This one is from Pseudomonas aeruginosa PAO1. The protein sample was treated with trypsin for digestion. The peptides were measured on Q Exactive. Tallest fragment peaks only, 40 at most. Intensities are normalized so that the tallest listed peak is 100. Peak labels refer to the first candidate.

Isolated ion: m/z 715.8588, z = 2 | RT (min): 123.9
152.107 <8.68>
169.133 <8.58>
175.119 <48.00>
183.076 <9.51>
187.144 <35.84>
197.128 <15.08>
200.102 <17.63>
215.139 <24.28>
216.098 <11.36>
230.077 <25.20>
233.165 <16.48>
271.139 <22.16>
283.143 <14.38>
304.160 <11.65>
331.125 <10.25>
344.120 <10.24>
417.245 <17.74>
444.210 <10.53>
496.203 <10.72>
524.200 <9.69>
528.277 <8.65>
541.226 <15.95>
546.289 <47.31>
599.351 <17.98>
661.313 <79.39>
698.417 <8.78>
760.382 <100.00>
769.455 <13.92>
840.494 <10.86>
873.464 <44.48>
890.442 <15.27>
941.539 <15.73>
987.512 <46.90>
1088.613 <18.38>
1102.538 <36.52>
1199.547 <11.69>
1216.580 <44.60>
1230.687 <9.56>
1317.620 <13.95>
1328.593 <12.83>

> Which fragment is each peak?
y1 at 175.119, y2 at 304.160, y3 at 417.245, y4 at 546.289, y5 at 661.313, y6 at 760.382, y7 at 873.464, y8 at 987.512, y9 at 1102.538, y10 at 1216.580, y11 at 1317.620, b2 at 215.139, b4 at 444.210, y4-H2O at 528.277, y10-NH3 at 1199.547, b2-H2O at 197.128, b5-NH3 at 541.226, a2 at 187.144, int. TN at 216.098, int. ND at 230.077, int. TND at 331.125, int. NDN at 344.120

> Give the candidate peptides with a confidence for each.
LTNDNLVDELER
Posterior probability: 99%

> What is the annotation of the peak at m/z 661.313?
The signal at m/z 661.313 corresponds to y5, namely the last 5 residues (DELER), charge 1+.

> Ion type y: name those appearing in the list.
y1, y2, y3, y4, y5, y6, y7, y8, y9, y10 and y11.